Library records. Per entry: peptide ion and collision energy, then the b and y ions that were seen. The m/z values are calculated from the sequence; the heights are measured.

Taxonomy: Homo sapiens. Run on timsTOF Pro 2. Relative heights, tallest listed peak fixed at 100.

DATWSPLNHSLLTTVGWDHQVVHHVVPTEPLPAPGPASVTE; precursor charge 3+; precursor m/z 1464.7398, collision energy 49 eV
603.30	17	y6+
757.37	21	y8+
885.41	10	b8+
925.46	12	y10+
1022.47	10	b9+
1038.55	9	y11+
1130.54	18	b20++
1135.60	6	y12+
1335.67	12	b12+
1416.20	18	b25++
1465.74	100	b26++

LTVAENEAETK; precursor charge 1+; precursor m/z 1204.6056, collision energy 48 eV
448.24	100	y4+
514.29	33	b5+
691.33	26	y6+
820.37	80	y7+
957.45	63	b9+

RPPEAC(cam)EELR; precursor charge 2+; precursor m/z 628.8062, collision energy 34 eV
288.20	100	y2+
417.25	5	y3+
480.26	83	b4+
551.29	82	b5+
711.32	35	b6+
777.36	46	y6+
840.37	23	b7+
906.40	51	y7+
969.41	48	b8+
1003.45	58	y8+
1082.49	25	b9+
1100.50	39	y9+

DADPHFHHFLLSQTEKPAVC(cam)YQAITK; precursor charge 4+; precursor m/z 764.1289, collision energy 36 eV
410.67	59	b7++
432.28	65	y4+
491.75	63	y8++
536.21	53	b5+
552.74	23	b9++
560.34	83	y5+
575.80	40	y10++
609.28	67	b10++
665.82	60	b11++
683.28	34	b6+
709.34	65	b12++
723.40	43	y6+
754.89	50	y13++
773.37	51	b13++
818.92	34	y14++
820.34	72	b7+
862.44	26	y15++
883.43	30	y7+
888.41	48	b15++
918.98	79	y16++
952.46	32	b16++
957.40	41	b8+
975.52	85	y17++
982.50	44	y8+
1049.06	42	y18++
1053.54	25	y9+
1104.46	33	b9+
1150.59	100	y10+
1217.55	22	b10+
1278.69	41	y11+
1330.63	28	b11+

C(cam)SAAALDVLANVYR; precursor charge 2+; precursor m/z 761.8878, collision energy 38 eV
319.11	64	b3+
338.18	16	y2+
390.14	38	b4+
461.18	100	b5+
551.29	14	y4+
574.27	35	b6+
622.33	25	y5+
689.29	29	b7+
735.41	72	y6+
788.36	24	b8+
834.48	46	y7+
901.44	20	b9+
949.51	52	y8+
972.48	11	b10+
1062.59	73	y9+
1133.63	44	y10+
1204.67	25	y11+
1275.71	21	y12+

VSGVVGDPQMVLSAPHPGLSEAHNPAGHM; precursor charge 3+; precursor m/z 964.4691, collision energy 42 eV
343.20	100	b4+
344.14	50	y3+
442.27	40	b5+
482.21	68	y9++
512.23	36	y5+
614.31	47	b7+
626.27	39	y6+
659.30	42	y13++
727.83	49	y14++
763.33	19	y7+
776.36	55	y15++
834.37	29	y8+
855.39	37	y17++
961.47	71	y19++
970.47	43	b10+
1050.44	31	y10+
1069.53	36	b11+
1139.55	79	y22++
1182.62	17	b12+
1197.06	38	y23++
1225.57	65	y24++
1269.65	19	b13+
1275.10	33	y25++

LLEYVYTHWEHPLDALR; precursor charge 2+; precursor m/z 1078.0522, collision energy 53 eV
359.24	71	y3+
519.28	90	b4+
618.35	73	b5+
684.40	69	y6+
821.46	64	y7+
882.46	100	b7+
950.51	32	y8+
1205.60	80	b9+
1273.64	66	y10+

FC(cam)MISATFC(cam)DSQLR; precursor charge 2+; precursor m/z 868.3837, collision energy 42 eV
308.11	57	b2+
439.15	100	b3+
503.29	46	y4+
552.23	64	b4+
618.32	32	y5+
639.26	74	b5+
710.30	39	b6+
778.35	32	y6+
811.35	36	b7+
925.42	36	y7+
958.42	16	b8+
1026.47	41	y8+
1097.50	28	y9+
1184.54	12	y10+
1297.62	21	y11+
1428.66	26	y12+

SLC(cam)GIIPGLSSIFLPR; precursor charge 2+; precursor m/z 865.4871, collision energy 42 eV
361.15	61	b3+
385.26	100	y3+
418.18	53	b4+
531.26	95	b5+
532.32	95	y4+
644.34	61	b6+
741.40	22	b7+
819.47	30	y7+
911.50	86	b9+
989.58	59	y9+
1086.63	91	y10+
1198.65	95	b12+
1199.71	59	y11+
1369.82	51	y13+

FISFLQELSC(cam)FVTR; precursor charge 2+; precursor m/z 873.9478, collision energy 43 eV
348.19	100	b3+
495.26	43	b4+
608.34	65	b5+
682.33	55	y5+
769.37	92	y6+
865.45	83	b7+
882.45	41	y7+
978.53	46	b8+
1011.49	56	y8+
1139.55	52	y9+
1252.64	7	y10+
1372.66	50	b11+
1399.70	7	y11+

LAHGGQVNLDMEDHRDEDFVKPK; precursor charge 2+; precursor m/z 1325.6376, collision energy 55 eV
618.40	98	y5+
663.36	100	b7+
733.42	58	y6+
777.40	47	b8+
1133.59	37	y9+
1380.62	52	b13+